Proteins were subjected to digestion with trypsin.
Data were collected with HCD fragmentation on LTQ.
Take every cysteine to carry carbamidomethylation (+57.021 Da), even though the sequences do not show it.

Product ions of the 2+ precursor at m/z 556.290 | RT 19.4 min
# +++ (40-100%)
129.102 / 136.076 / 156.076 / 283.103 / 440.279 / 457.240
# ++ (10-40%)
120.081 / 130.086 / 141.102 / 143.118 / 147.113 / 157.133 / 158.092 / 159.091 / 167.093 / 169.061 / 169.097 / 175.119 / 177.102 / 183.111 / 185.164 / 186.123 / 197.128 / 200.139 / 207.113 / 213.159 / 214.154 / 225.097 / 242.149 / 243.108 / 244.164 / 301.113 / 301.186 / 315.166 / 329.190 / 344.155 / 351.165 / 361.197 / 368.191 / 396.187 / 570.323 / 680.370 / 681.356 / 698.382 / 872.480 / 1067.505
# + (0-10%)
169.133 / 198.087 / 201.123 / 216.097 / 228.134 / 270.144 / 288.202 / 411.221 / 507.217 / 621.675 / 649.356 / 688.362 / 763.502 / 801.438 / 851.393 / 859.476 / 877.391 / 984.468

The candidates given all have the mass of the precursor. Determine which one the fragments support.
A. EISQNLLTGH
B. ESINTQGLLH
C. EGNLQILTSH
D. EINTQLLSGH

Selected: C, EGNLQILTSH. Matched fragment ions of the b and y series: 1 for A, 1 for B, 7 for C and 1 for D.

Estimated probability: 99%
What each peak is: 283.103 b3-H2O, 156.076 y1, 457.240 y4, 344.155 y3, 243.108 y2, 570.323 y5, 396.187 b4-H2O, 301.113 b3, 681.356 y6-NH3, 169.061 b2-H2O, 698.382 y6, 225.097 y2-H2O, 680.370 y6-H2O